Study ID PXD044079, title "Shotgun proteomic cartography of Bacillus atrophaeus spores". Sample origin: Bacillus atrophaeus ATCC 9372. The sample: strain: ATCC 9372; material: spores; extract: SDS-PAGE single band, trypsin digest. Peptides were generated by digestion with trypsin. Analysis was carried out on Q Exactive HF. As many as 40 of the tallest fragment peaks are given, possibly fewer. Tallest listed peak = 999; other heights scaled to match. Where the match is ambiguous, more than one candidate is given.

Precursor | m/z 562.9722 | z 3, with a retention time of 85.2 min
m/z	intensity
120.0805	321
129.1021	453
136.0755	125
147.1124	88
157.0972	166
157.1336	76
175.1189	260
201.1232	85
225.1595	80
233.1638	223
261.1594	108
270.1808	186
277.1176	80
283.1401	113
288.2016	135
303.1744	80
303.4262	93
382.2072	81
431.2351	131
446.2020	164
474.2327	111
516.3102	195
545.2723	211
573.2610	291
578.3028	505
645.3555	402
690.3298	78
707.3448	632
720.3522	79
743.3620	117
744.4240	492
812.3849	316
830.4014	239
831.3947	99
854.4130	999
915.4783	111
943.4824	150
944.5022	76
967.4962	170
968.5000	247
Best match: REASEIGSIVEVEIR
Est. probability: 99%
Monoisotopic mass: 1685.8948 Da; Bonds covered: 8 of 14; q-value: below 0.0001; Source protein: Aminomethyltransferase (gcvT, A0ABN3ZFM5); Species: Bacillus atrophaeus; Measured neutral mass: 1685.895 Da
Annotation: 175.1189 [y1]; 288.2016 [y2]; 516.3102 [y4]; 645.3555 [y5]; 744.4240 [y6]; 573.2610 [b5]; 743.3620 [b7]; 830.4014 [b8]; 943.4824 [b9]; 812.3849 [b8-H2O]